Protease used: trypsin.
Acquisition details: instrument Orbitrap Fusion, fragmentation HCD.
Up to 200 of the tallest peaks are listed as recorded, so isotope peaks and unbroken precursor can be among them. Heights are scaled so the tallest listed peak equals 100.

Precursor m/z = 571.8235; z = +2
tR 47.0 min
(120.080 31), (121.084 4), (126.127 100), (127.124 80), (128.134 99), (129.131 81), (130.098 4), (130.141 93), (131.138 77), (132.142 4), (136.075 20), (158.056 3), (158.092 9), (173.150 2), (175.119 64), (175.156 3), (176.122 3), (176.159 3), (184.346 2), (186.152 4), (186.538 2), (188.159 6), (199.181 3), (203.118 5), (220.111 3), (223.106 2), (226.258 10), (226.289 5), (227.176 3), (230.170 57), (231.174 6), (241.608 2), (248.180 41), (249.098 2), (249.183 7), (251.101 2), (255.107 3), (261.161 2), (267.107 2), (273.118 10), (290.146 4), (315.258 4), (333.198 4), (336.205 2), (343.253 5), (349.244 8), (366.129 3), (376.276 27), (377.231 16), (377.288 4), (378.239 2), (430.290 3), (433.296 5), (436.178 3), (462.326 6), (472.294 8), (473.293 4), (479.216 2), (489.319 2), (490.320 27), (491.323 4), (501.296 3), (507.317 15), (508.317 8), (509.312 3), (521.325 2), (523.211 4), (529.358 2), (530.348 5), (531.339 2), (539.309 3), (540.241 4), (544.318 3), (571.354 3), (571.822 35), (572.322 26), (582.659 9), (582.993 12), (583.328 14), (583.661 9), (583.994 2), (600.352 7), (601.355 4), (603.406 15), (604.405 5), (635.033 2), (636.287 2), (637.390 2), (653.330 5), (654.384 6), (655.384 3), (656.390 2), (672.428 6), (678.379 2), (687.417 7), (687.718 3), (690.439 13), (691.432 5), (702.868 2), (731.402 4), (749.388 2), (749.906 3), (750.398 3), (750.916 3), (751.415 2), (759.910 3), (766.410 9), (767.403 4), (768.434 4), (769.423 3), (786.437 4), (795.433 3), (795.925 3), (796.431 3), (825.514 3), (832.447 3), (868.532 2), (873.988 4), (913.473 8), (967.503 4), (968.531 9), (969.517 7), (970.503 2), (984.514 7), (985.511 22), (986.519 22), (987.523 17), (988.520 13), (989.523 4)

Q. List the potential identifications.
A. (+229.16)-FLISYDR
Estimated probability: 99%

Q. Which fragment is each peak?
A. 175.12 = y1, 290.15 = y2, 540.24 = y4, 653.33 = y5, 766.41 = y6, 490.32 = b2, 603.41 = b3, 690.44 = b4, 968.53 = b6, 158.09 = y1-NH3, 273.12 = y2-NH3, 436.18 = y3-NH3, 523.21 = y4-NH3, 749.39 = y6-NH3, 672.43 = b4-H2O, 349.24 = a1, 462.33 = a2, 571.82 = p^2, 366.13 = int(SYD), 479.22 = int(ISYD), 120.08 = F immonium, 136.08 = Y immonium, 230.17 = whole tag, 126.13 = reporter ion, 127.12 = reporter ion, 128.13 = reporter ion, 129.13 = reporter ion, 130.14 = reporter ion, 131.14 = reporter ion, 121.08 = F immonium M+1, 132.14 = reporter ion M+1, 176.12 = y1 M+1, 231.17 = whole tag M+1, 491.32 = b2 M+1, 572.32 = p^2 M+1, 604.41 = b3 M+1

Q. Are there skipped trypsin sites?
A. Missed cleavages: none.

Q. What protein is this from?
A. Phosphatidylinositol 5-phosphate 4-kinase type-2 gamma (PIP4K2C, Q8TBX8), residues 141 to 147.

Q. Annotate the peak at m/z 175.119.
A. At m/z 175.119 the ion is y1, which denotes the last residue (R), charge 1+.

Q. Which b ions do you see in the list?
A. b2, b3, b4 and b6.